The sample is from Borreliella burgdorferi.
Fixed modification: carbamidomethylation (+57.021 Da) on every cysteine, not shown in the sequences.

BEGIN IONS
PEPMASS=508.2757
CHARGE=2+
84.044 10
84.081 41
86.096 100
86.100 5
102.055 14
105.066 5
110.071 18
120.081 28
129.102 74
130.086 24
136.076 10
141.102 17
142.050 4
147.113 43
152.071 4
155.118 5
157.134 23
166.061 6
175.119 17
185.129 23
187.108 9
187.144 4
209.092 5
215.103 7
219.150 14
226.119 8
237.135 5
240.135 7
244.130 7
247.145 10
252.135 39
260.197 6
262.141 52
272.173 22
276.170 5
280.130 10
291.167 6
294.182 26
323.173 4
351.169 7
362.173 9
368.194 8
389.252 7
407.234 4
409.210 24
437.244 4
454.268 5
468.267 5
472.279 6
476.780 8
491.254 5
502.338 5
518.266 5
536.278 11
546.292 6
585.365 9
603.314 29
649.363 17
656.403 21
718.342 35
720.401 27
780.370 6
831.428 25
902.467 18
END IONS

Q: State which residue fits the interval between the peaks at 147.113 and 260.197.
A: A residue mass of 113.084, that of leucine or isoleucine (L/I), matches the observed gap of 113.084.

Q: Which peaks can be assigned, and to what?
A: 147.113 y1 +K, 260.197 y2 +L, 472.279 y4 +DP, 603.314 y5 +M, 718.342 y6 +N[Deamidated], 831.428 y7 +I, 185.129 b2 +AI, 129.102 y1-H2O, 130.086 y1-NH3, 454.268 y4-H2O, 157.134 a2, 84.081 imm. K-NH3, 86.096 imm. L/I

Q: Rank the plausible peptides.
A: AIIN[Deamidated]MDPLK
Est. probability: 90%
Runners-up: none in contention

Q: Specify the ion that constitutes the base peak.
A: That's imm. L/I at m/z 86.096, in other words the immonium ion of leucine or isoleucine.